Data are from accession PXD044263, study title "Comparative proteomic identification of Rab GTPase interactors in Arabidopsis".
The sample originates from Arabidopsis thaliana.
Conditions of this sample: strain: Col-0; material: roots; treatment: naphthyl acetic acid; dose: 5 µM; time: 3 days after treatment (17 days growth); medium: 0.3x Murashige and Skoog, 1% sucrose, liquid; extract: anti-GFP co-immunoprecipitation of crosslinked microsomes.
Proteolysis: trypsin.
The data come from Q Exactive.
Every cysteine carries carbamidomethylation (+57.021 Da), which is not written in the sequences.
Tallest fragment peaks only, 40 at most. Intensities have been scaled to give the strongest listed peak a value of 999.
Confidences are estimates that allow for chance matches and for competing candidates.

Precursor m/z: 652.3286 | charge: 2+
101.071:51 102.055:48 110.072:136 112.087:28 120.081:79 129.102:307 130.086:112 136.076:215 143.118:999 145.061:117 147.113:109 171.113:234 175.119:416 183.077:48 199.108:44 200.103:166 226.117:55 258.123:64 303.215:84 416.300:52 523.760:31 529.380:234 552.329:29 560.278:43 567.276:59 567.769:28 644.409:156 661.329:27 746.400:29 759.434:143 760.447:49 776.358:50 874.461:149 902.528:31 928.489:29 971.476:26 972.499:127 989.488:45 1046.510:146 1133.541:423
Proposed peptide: GISGDDDDLLKR
Assignment confidence: 99%
Also possible: none in contention
Modified residues: none
Theoretical neutral mass: 1302.6416 Da
Error: +0.8 ppm
Matched intensity: 64%
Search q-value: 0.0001
Neutral mass: 1302.643 Da
Marked peaks: 175.12 -> y1, 303.22 -> y2, 416.30 -> y3, 529.38 -> y4, 644.41 -> y5, 759.43 -> y6, 874.46 -> y7, 989.49 -> y8, 1046.51 -> y9, 523.76 -> y9++, 1133.54 -> y10, 567.28 -> y10++, 171.11 -> b2, 971.48 -> y8-H2O, 143.12 -> a2, 145.06 -> int(SG), 112.09 -> immonium R-NH3